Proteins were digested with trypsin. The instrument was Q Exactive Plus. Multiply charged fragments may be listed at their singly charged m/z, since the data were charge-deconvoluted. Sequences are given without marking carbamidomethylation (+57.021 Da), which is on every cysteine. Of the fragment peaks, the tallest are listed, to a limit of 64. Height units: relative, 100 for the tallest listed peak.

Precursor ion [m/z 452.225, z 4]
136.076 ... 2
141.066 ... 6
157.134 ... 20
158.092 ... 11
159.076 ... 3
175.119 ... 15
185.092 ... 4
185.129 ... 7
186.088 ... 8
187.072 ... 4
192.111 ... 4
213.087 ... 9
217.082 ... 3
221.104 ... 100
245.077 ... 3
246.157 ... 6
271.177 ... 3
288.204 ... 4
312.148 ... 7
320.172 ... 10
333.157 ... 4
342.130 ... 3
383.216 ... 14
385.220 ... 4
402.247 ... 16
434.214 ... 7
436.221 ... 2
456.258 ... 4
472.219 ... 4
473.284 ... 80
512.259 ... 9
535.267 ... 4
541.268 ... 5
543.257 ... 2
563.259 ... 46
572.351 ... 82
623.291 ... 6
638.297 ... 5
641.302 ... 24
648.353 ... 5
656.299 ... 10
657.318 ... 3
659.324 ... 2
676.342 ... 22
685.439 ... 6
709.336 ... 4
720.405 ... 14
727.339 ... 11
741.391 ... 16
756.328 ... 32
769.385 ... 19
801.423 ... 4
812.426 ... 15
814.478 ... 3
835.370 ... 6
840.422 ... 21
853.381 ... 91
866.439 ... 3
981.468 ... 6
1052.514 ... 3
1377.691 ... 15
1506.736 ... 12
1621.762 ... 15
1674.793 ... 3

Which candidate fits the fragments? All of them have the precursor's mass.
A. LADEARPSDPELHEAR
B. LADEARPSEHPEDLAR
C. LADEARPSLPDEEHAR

Result: C, LADEARPSLPDEEHAR.

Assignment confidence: 99%
Peak labels: a2 (157.134), y1-NH3 (158.092), y1 (175.119), b2 (185.129), y3^2 (192.111), y2 (246.157), y5-H2O^2 (312.148), internal-PDE (342.130), y3 (383.216), y11^3 (436.221), internal-DEAR (472.219), y4 (512.259), y5-H2O (623.291), y5 (641.302), y6 (756.328), a8 (812.426), y7-H2O (835.370), b8 (840.422), y7 (853.381), y12 (1377.691), y13 (1506.736), y14 (1621.762), y15-H2O (1674.793)